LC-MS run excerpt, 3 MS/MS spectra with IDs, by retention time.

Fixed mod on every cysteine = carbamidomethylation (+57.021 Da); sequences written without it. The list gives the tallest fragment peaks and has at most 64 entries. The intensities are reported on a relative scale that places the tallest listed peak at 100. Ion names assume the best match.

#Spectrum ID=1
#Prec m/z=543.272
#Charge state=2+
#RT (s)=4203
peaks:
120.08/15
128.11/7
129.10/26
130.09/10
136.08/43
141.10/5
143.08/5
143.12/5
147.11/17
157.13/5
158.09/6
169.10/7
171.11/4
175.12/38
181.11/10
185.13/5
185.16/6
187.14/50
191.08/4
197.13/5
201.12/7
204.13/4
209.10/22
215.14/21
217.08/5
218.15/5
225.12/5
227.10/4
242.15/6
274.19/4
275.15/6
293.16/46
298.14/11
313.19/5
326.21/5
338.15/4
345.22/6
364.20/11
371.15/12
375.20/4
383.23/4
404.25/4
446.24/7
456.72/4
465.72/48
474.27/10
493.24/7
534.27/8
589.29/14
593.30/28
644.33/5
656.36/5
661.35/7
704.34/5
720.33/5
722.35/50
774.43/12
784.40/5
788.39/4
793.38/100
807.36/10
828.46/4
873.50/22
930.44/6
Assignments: 175.12: y1 +R; 375.20: y3 +AE; 446.24: y4 +A; 593.30: y5 +F; 722.35: y6 +E; 793.38: y7 +A; 930.44: y8 +H; 465.72: y8 2+; 293.16: b2 +(ac)-LH; 364.20: b3 +A; 493.24: b4 +E; 158.09: y1-NH3; 704.34: y6-H2O; 456.72: y8-H2O 2+; 275.15: b2-H2O; 128.11: a1; 534.27: precursor-H2O 2+; 143.08: int AA; 181.11: int HA-CO; 209.10: int HA; 338.15: int HAE; 120.08: immonium F
Sequence: (ac)-LHAEFAAER
Match confidence: fairly high, 90%
Chemical formula: C48H72N14O15
Intensity explained: 52%
Precursor neutral mass: 1084.529 Da

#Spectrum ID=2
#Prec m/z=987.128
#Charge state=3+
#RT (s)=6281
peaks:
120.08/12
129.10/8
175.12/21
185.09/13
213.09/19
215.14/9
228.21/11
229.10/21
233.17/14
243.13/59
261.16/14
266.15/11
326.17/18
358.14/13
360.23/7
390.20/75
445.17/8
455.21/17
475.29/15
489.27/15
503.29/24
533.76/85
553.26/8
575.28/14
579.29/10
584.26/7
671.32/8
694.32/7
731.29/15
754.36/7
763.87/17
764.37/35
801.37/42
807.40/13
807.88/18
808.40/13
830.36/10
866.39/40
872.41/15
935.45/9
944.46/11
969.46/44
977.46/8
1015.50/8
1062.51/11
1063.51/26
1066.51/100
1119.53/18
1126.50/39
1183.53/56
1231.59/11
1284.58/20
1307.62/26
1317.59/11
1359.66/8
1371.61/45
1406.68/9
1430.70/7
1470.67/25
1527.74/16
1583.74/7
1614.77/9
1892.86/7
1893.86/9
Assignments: 175.12: y1 +R; 575.28: y5; 801.37: y7 +PE; 872.41: y8 +A; 969.46: y9 +P; 1066.51: y10 +P; 533.76: y10 2+; 213.09: b2 +DP; 326.17: b3 +L; 455.21: b4 +E; 584.26: b5 +E; 731.29: b6 +M(ox); 830.36: b7 +V; 1892.86: b16; 1359.66: b12-H2O; 185.09: a2; 215.14: int LE-CO; 243.13: int LE; 266.15: int PPA; 1893.86: b16 iso1
Sequence: DPLEEM(ox)VPLSHLEEEQPPAPESPESR selected as M+1
Match confidence: high, 99%
Chemical formula: C126H196N32O48S
Intensity explained: 40%
Precursor neutral mass: 2958.362 Da (M+1 peak)

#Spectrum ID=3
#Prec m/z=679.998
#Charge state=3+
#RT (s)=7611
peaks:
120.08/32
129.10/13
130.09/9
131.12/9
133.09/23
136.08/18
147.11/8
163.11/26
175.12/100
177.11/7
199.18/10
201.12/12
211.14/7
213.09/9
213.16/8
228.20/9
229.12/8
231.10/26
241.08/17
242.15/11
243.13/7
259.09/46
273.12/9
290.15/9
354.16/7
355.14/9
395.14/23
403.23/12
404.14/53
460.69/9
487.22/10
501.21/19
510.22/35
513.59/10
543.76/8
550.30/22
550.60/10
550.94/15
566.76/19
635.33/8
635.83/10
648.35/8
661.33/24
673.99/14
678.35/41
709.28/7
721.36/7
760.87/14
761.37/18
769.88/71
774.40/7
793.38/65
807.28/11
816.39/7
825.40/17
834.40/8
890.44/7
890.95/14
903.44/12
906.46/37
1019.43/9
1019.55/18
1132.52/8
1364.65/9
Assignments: 175.12: y1 +R; 290.15: y2 +D; 403.23: y3 +I; 550.30: y4 +F; 678.35: y5 +Q; 793.38: y6 +D; 906.46: y7 +I; 1019.55: y8 +I; 721.36: y12 2+; 769.88: y13 2+ +P; 890.44: y15 2+ +IQ; 259.09: b2 +EE; 807.28: b7; 1019.43: b9 +IV; 1132.52: b10 +I; 273.12: y2-NH3; 661.33: y5-NH3; 760.87: y13-H2O 2+; 761.37: y13-NH3 2+; 825.40: y14-NH3 2+; 241.08: b2-H2O; 354.16: b3-H2O; 231.10: a2; 673.99: precursor-H2O 3+; 201.12: int ID-CO; 213.16: int IV; 229.12: int ID; 242.15: int IQ; 243.13: int EI; 120.08: immonium F; 890.95: y15 2+ iso1
Sequence: EEIQPGDIVIIDQFIDR with a calcium ion in place of two protons (+37.947 Da); the site is not settled
Match confidence: fairly high, 90%
Precursor neutral mass: 2036.972 Da

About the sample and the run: Sample source (organism): Homo sapiens. The study asks how acute myeloid leukemia cells become resistant to venetoclax and gilteritinib, with RAS pathway stimulation as the suspected cause. Kinome profiling by multiplexed kinase inhibitor bead enrichment compared MOLM-14 cells with wild type or G12C-mutant NRAS, either treatment-naive or venetoclax resistant. Sample conditions: strain: MOLM-14; material: cells; genotype: NRAS G12C; extract: multiplexed kinase inhibitor bead enrichment. The digestion used trypsin. The spectra come from Q Exactive HF, and fragmentation was by HCD.